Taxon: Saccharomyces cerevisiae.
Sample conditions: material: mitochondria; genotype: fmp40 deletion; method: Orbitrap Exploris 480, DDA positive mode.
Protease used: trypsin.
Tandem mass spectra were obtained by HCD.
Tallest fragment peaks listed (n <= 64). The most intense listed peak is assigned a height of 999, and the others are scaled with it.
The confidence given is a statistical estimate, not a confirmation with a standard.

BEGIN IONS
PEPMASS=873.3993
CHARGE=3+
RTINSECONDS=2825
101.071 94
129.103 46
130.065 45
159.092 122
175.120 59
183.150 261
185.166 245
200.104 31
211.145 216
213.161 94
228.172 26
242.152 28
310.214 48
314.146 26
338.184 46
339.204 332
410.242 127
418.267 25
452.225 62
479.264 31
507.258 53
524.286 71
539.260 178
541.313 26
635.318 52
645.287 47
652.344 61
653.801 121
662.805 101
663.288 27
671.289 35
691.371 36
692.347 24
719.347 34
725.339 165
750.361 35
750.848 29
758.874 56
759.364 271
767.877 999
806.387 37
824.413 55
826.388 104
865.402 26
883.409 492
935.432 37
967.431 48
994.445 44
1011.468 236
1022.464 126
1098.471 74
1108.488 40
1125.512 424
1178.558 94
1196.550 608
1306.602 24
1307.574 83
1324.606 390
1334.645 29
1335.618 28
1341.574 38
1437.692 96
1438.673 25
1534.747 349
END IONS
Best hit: DINNHATSNMWGVGVSEDTGDASIK
Certainty: good, 90%
Lower-ranked matches: none found
Precursor mass error: +1.8 ppm
Matched intensity: 17%
Backbone bonds with an ion: 11 of 24
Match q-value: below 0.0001
Source protein: 2-isopropylmalate synthase 2, mitochondrial (LEU9, Q12166)
Neutral mass: 2617.176 Da
Ion assignments: 418.267 [y4] | 691.371 [y7] | 806.387 [y8] | 935.432 [y9] | 1022.464 [y10] | 1178.558 [y12] | 1334.645 [y14] | 826.388 [y16^2+] | 883.409 [y17^2+] | 967.431 [b9] | 1098.471 [b10] | 1341.574 [b12] | 671.289 [b12^2+] | 129.103 [y1-18] | 159.092 [W immonium]